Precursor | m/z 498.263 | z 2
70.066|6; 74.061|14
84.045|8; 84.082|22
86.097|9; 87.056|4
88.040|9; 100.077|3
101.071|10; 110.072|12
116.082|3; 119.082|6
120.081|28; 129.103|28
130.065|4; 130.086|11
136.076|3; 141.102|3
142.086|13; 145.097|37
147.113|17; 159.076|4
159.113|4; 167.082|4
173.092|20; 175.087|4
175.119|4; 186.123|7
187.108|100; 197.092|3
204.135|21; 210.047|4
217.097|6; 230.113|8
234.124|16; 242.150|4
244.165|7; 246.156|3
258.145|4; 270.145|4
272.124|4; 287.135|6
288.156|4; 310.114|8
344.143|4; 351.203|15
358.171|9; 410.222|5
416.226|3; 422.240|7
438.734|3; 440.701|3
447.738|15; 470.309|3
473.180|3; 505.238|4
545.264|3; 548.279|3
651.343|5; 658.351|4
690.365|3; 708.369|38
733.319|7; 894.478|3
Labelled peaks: y2-NH3 = 187.108 | y7 = 708.369 | y1-H2O = 129.103 | immonium F = 120.081 | immonium K-NH3 = 84.082 | y2 = 204.135 | y1 = 147.113 | y3 = 351.203 | y8^2 = 447.738 | a1 = 74.061 | y1-NH3 = 130.086 | immonium Q = 101.071 | int. GTQA = 358.171 | int. TQ = 230.113 | immonium Q-NH3 = 84.045 | y2-H2O = 186.123 | y4 = 422.240 | int. GTQ = 287.135 | y6 = 651.343 | b2-H2O = 270.145 | b2 = 288.156 | int. GT = 159.076 | y8-H2O^2 = 438.734 | y7-H2O = 690.365
Ranked matches: {"TK[+58.0055]GTQAFGK": "75%", "other": "25%"}
Observed mass: 994.511 Da

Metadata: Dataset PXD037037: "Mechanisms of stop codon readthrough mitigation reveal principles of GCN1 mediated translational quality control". Organisms in this study: Caenorhabditis elegans and Homo sapiens. Proteins were proteolysed with trypsin. Mass spectrometer Q Exactive HF, fragmentation HCD.